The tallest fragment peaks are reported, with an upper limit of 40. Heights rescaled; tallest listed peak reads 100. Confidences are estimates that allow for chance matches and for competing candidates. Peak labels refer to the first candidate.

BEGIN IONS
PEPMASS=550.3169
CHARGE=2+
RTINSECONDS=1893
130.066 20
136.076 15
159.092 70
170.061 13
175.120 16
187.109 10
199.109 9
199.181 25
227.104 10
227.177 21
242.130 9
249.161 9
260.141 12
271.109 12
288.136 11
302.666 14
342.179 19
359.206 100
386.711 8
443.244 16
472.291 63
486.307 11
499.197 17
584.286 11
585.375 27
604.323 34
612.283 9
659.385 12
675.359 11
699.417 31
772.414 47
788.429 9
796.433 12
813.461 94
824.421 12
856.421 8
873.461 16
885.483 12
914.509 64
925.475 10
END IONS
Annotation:
175.120,y1
604.323,y5
302.666,y5^2
675.359,y6
772.414,y7
386.711,y7^2
873.461,y8
227.177,b2
199.181,a2
Proposed peptides:
  ILTPAPFQGR, probability 99%
PTMs: none
Precursor mass error: +0.6 ppm
Bond coverage: 5 of 9
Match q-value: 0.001
Organism: Drosophila melanogaster

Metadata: Sampled organism(s): Drosophila melanogaster. Sample details: strain: Schneider 2 (S2) cells; material: cultured cells; medium: Sf-900II serum-free medium. The proteins had been digested by trypsin.